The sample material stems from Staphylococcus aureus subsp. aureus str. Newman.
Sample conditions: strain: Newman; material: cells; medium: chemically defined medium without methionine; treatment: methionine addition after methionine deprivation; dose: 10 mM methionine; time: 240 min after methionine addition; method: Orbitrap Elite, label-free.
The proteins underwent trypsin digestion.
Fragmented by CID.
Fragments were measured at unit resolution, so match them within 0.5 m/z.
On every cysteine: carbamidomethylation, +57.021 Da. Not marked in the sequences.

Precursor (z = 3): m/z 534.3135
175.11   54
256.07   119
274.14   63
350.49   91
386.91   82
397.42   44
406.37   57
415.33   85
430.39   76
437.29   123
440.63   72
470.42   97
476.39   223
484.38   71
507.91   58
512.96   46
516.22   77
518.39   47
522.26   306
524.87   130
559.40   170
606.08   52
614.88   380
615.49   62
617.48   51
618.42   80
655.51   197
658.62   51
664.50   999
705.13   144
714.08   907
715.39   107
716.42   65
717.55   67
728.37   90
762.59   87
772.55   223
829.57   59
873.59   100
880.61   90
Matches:
1. SSVVNKLTGGVEGLLK, probability 99%
Mods: none
Calculated monoisotopic mass: 1599.9196 Da
Precursor mass error: -0.6 ppm
Share of listed intensity explained: 80%
Backbone bonds with an ion: 8 of 15
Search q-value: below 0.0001
Precursor neutral mass: 1599.919 Da
Residues whose order the peaks leave open: V4-L7, G13-K16
Fragment matches:
175.11   54 [b2]
256.07   119 [b3-H2O]
274.14   63 [b3]
350.49   91 [unassigned]
386.91   82 [y8 2+]
397.42   44 [unassigned]
406.37   57 [b8-H2O 2+]
415.33   85 [b8 2+]
430.39   76 [y4]
437.29   123 [y9 2+]
440.63   72 [unassigned]
470.42   97 [unassigned]
476.39   223 [y14 3+]
484.38   71 [unassigned]
507.91   58 [unassigned]
512.96   46 [b11-H2O 2+]
516.22   77 [unassigned]
518.39   47 [unassigned]
522.26   306 [b11 2+]
524.87   130 [unassigned]
559.40   170 [y5]
606.08   52 [unassigned]
614.88   380 [y12 2+ or b13 2+]
615.49   62 [unassigned]
617.48   51 [unassigned]
618.42   80 [unassigned]
655.51   197 [y13-H2O 2+]
658.62   51 [y6]
664.50   999 [y13 2+]
705.13   144 [y14-H2O 2+]
714.08   907 [y14 2+]
715.39   107 [y7]
716.42   65 [y7 M+1]
717.55   67 [unassigned]
728.37   90 [b7 or b15 2+]
762.59   87 [unassigned]
772.55   223 [y8]
829.57   59 [b8]
873.59   100 [y9]
880.61   90 [unassigned]